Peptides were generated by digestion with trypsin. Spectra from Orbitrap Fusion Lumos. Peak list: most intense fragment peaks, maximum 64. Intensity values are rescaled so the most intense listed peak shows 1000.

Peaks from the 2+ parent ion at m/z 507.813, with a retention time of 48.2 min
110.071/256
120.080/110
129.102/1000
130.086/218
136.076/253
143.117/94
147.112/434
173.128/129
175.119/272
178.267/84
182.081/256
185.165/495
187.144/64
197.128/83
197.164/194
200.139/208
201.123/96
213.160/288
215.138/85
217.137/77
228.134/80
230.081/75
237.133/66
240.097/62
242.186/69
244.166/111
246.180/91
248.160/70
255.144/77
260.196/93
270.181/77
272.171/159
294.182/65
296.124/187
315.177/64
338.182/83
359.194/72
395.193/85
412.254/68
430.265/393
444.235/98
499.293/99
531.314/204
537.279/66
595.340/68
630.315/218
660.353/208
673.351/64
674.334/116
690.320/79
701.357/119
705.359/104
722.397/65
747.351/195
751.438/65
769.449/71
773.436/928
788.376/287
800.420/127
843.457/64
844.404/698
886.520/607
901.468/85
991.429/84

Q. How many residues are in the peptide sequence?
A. Length: 9 residues.

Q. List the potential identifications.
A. KLLETPSVK
Probability correct: 99%
Competing matches: none

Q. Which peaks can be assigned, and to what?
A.
y1-H2O	129.102
y1-NH3	130.086
y1	147.112
b2	242.186
y2	246.180
y4-H2O	412.254
y4	430.265
p-NH3²⁺	499.293
y5	531.314
y6	660.353
b7-H2O	751.438
b7	769.449
y7	773.436
y8	886.520

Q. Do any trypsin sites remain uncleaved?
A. Cleavage did not occur after K1; the total is 1.

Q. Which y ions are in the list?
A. y1, y2, y4, y5, y6, y7 and y8.